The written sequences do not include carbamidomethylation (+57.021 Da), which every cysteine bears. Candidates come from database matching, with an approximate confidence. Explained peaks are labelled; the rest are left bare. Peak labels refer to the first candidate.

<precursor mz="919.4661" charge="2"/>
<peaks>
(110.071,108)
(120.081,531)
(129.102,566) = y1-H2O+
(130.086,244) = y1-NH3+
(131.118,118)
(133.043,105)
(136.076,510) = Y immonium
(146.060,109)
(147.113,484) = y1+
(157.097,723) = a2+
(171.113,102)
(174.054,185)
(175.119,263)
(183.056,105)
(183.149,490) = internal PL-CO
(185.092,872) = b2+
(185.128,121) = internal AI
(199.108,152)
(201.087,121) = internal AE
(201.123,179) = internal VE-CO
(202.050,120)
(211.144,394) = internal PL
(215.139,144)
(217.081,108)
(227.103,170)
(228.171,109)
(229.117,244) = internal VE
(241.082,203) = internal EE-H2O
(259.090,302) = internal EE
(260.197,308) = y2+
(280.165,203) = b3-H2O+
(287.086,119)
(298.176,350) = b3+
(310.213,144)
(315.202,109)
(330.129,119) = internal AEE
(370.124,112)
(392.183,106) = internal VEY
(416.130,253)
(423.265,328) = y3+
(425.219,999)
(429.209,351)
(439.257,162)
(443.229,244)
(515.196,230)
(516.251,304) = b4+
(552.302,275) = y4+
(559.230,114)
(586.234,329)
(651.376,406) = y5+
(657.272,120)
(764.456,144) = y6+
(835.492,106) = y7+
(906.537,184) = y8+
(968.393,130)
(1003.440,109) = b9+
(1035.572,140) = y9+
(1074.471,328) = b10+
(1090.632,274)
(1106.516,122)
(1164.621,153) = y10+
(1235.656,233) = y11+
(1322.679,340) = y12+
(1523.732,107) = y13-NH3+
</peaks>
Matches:
  SPLW[Dioxidation]SAEEAAIVEYLK [strong]
Modified residues: dioxidation on W4; Monoisotopic mass: 1836.9145 Da; Precursor mass error: +1.7 ppm; Intensity explained: 61%; Precursor neutral mass: 1836.918 Da; Order not fixed by the main ion series: S1-P2

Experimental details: The study covers Spodoptera frugiperda and Trichoplusia ni. Sample details: strain: Sf21; material: cells; extract: tryptic peptides, high pH reversed-phase prefractionated; method: MaxQuant Andromeda peak list, HCD FTMS. The proteins underwent trypsin digestion. Note that fragments of known charge are reported as if singly charged.